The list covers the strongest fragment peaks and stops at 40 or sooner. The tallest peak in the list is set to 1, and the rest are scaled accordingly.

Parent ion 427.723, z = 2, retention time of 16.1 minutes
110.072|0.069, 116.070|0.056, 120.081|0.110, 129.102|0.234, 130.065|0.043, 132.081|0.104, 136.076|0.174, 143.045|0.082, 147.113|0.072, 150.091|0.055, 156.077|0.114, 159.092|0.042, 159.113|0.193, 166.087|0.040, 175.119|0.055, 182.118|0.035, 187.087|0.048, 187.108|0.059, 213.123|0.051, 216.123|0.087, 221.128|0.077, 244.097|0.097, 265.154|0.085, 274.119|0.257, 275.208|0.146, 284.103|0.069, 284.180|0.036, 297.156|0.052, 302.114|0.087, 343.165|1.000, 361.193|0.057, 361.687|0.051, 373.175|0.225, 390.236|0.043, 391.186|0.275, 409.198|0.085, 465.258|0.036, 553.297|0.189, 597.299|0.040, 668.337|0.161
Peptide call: SVASFTSR
How sure: high, 90%
Alternatives: none
Calculated mass: 853.4294 Da
Intensity explained: 13%
Bonds covered: 3 of 7
Precursor neutral mass: 853.431 Da
Order not fixed by the main ion series: S1-V2, S4-S7
Explained peaks: 159.113 [a(2)]; 668.337 [y(6)]; 120.081 [imm F]; 187.108 [b(2)]; 175.119 [y(1)]; 597.299 [y(5)]

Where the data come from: Proteolysis: trypsin. Setup: Q Exactive, HCD.